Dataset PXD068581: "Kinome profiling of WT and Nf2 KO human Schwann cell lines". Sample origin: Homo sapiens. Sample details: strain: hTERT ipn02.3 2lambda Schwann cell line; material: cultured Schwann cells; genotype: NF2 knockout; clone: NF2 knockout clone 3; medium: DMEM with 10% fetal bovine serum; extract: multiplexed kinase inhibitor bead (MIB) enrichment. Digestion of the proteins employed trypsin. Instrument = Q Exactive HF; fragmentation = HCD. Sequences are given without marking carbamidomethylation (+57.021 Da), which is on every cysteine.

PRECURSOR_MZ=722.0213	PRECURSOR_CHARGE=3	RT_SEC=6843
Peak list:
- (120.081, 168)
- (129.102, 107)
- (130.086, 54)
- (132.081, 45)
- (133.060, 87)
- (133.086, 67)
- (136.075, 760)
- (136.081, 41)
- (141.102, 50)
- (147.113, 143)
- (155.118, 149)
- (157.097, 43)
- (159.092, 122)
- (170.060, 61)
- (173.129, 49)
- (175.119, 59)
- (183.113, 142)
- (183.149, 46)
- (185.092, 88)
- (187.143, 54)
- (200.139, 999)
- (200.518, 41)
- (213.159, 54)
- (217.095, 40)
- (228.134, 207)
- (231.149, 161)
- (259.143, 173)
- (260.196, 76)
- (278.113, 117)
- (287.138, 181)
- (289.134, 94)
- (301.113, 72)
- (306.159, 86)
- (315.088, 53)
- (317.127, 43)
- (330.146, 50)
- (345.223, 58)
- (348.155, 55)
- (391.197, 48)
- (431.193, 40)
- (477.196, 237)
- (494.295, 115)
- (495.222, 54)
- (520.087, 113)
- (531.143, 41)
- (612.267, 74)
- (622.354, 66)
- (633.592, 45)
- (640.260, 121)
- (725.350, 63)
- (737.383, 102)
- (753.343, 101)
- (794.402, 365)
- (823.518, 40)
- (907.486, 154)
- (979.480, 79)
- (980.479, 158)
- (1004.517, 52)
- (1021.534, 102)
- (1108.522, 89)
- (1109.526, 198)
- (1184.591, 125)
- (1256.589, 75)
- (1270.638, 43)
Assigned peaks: 129.102 y1-H2O+; 130.086 y1-NH3+; 136.075 imm Y; 147.113 y1+; 157.097 int(PS-CO); 185.092 int(PS); 200.139 a2+; 228.134 b2+; 260.196 y2+; 278.113 int(YN); 301.113 int(GDQ); 330.146 int(PSY-H2O); 348.155 int(PSY); 391.197 int(LYN); 477.196 int(PSYE); 494.295 y4+; 622.354 y5+; 640.260 int(PSYEY); 737.383 y6+; 753.343 int(PSYEYL); 794.402 y7+; 907.486 y8+; 1021.534 y9+; 1184.591 y10+
Best hit: NLPSYEYLYNLGDQYALK - 99%
Calculated mass: 2163.0524 Da
Cleavages seen: 10 of 17
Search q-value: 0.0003
Protein match: Dolichyl-diphosphooligosaccharide--protein glycosyltransferase subunit 1 (RPN1, P04843)
Neutral mass: 2163.042 Da
Termini: one end was not made by the enzyme